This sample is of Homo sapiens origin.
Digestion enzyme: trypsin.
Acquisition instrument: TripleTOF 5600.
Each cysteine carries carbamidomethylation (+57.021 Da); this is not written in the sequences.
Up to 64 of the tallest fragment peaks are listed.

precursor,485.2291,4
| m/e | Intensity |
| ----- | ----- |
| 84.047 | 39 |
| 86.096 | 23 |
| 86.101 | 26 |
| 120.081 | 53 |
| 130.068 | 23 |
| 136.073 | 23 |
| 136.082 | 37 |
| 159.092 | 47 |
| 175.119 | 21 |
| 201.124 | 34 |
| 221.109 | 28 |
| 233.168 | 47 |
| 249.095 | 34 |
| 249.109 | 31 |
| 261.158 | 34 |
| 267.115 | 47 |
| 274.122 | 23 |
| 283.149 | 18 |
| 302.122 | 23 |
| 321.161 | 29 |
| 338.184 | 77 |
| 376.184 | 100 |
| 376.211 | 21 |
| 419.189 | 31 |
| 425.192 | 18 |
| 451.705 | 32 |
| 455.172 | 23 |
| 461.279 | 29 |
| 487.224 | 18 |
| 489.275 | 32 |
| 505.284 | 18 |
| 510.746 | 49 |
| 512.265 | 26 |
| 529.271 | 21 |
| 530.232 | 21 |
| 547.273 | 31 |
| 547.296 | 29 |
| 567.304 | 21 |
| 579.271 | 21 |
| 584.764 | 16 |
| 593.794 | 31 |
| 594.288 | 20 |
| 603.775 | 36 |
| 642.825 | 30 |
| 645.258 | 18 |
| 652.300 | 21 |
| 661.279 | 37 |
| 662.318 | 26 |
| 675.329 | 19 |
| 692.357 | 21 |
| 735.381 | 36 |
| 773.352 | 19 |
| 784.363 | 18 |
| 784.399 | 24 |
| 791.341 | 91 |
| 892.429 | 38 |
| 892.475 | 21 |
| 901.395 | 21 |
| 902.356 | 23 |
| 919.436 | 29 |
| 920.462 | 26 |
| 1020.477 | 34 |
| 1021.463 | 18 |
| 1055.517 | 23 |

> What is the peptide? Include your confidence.
IFDLQDWTQEDERDK (confidence 0.99)

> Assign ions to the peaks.
86.096 immonium L/I, 120.081 immonium F, 159.092 immonium W, 233.168 a2, 261.158 b2, 376.184 b3, 489.275 b4, 529.271 y4-H2O, 547.273 y4, 603.775 y9²⁺, 661.279 y10²⁺, 662.318 y5, 773.352 y6-H2O, 791.341 y6, 901.395 b7-NH3, 1020.477 y8

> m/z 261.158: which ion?
Identity of m/z 261.158: b2 - the first 2 residues (IF), charge 1+.

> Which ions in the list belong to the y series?
y4, y5, y6, y8, y9 and y10.

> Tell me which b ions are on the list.
b2, b3 and b4.